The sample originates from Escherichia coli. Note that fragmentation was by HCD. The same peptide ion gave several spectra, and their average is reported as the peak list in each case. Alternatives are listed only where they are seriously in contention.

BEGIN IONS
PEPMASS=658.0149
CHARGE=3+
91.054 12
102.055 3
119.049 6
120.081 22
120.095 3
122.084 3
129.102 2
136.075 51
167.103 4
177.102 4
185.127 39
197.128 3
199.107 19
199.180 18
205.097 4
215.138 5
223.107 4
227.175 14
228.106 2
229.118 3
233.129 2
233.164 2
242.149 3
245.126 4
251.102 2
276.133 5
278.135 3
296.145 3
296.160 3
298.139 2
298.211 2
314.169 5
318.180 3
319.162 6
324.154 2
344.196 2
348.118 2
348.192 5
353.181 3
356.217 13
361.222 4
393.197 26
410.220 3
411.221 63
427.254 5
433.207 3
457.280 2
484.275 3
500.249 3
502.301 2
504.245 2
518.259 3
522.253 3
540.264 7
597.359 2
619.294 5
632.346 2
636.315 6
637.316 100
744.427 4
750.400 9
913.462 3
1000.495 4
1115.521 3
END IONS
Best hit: ILELAGFLDSYIPEPER[+10.0083]
Posterior probability: 99%
Modifications: a heavy SILAC label on R17
Chemical formula: C85[13C]6H140N16[15N]4O28
Theoretical neutral mass: 1971.0229 Da
Matched intensity: 73%
Interpreted peaks: 185.127 [y1] | 314.169 [y2] | 411.221 [y3] | 540.264 [y4] | 637.316 [y5] | 319.162 [y5 2+] | 750.400 [y6] | 913.462 [y7] | 1000.495 [y8] | 1115.521 [y9] | 227.175 [b2] | 356.217 [b3] | 597.359 [b6] | 744.427 [b7] | 296.160 [y2-H2O] | 522.253 [y4-H2O] | 199.180 [a2] | 177.102 [internal-GF-CO] | 205.097 [internal-GF] | 223.107 [internal-SY-CO] | 229.118 [internal-LD] | 242.149 [internal-LAG] | 251.102 [internal-SY] | 276.133 [internal-AGF] | 318.180 [internal-GFL] | 324.154 [internal-PEP] | 427.254 [internal-LELA] | 433.207 [internal-GFLD] | 102.055 [immonium E] | 120.081 [immonium F] | 136.075 [immonium Y]